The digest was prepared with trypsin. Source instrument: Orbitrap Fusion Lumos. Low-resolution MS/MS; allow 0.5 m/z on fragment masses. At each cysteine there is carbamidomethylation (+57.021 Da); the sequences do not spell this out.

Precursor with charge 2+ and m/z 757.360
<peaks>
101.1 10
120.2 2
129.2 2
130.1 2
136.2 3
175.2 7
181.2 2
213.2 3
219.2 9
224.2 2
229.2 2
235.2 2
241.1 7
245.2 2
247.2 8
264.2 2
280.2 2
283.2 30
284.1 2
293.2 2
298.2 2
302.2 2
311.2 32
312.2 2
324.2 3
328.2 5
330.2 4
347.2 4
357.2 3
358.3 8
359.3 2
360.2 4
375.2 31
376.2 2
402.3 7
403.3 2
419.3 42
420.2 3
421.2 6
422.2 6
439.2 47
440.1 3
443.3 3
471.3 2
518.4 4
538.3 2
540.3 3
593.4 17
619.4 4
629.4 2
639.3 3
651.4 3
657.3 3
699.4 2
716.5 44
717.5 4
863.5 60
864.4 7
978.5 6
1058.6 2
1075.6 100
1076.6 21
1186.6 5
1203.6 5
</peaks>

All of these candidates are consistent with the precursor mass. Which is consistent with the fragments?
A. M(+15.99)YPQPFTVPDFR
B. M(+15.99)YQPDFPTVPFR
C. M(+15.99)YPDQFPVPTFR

Answer: B
How many b and y ions does each candidate match? 4 for A, 14 for B and 8 for C.

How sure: almost certain
What each peak is: imm. Y 136.2, y1 175.2, a2 283.2, b2 311.2, y3-NH3 402.3, y3-NH3 isotope 403.3, y3 419.3, y3 isotope 420.2, b3-H2O 421.2, b3-NH3 422.2, b3 439.2, b3 isotope 440.1, y4 518.4, y10-H2O(2+) 593.4, y5 619.4, b5 651.4, y6-NH3 699.4, y6 716.5, y6 isotope 717.5, y7 863.5, y7 isotope 864.4, y9 1075.6, y9 isotope 1076.6, y10-NH3 1186.6, y10 1203.6